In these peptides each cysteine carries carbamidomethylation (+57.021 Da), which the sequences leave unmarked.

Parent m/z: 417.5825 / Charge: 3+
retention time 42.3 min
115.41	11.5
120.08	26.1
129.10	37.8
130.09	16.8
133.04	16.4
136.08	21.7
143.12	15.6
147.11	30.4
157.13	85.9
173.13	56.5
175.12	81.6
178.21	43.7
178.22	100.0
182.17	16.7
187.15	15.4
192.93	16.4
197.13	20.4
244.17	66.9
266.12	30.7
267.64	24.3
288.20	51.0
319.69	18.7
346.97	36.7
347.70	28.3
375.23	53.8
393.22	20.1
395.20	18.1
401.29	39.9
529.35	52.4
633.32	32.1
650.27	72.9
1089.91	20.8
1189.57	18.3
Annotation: 175.12: y1 +R; 288.20: y2 +L; 401.29: y3 +L; 529.35: y4 +Q; 266.12: b2 +HQ
Proposed peptide: HQK[GG]TLQLLR, secure
Error: +0.1 ppm
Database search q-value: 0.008
Measured neutral mass: 1249.726 Da
Residues the ladder does not order: H1-Q2, K3-L5

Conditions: Origin (species): Homo sapiens. Recorded for this sample: strain: HEK293T; material: cells; genotype: mysterin wild type overexpression; extract: K-ε-GG ubiquitin remnant peptide enrichment. Peptides were generated by digestion with trypsin. The fragmentation method was HCD, and the measurements were made on Orbitrap Fusion Lumos.